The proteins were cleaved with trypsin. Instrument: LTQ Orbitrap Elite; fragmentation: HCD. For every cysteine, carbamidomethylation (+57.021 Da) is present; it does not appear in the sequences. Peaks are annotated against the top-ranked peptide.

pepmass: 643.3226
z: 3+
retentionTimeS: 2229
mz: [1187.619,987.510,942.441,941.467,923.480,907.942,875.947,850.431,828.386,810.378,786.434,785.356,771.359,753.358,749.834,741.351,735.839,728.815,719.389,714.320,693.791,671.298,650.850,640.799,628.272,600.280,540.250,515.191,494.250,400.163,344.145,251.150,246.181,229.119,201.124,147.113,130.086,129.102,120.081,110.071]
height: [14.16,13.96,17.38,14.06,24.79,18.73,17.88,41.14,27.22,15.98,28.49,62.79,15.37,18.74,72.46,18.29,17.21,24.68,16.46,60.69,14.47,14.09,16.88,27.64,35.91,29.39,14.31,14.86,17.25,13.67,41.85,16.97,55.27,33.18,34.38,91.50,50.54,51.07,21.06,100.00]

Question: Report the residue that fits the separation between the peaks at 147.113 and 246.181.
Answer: The residue matching the gap of 99.068 is valine (V), residue mass 99.068.

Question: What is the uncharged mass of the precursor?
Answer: Computed: 1926.946 Da. Method: (m/z − 1.00728) × 3.

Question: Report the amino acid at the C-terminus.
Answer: Lysine, i.e. K.

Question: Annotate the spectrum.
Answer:
- 147.113: y1 +K
- 246.181: y2 +V
- 850.431: y8
- 494.250: y9++ +H
- 1187.619: y11 +SI
- 650.850: y12++ +L
- 719.389: y13++ +H
- 907.942: y16++ +DDF
- 229.119: b2 +LD
- 344.145: b3 +D
- 628.272: b5 +FH
- 741.351: b6 +L
- 828.386: b7 +S
- 941.467: b8 +I
- 640.799: b11++ +HSD
- 714.320: b12++ +M[Oxidation]
- 749.834: b13++ +A
- 785.356: b14++ +A
- 129.102: y1-H2O
- 130.086: y1-NH3
- 786.434: y8-CH4SO
- 875.947: y16-CH4SO++
- 810.378: b7-H2O
- 201.124: a2
- 600.280: a5
- 251.150: int(HL)
- 400.163: int(DFH)
- 515.191: int(DDFH)
- 110.071: imm(H)
- 120.081: imm(F)

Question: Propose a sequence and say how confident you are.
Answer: LDDFHLSIHSDM[Oxidation]AAIVK
Confidence: 99%

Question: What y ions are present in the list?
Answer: y1, y2, y8, y9, y11, y12, y13 and y16.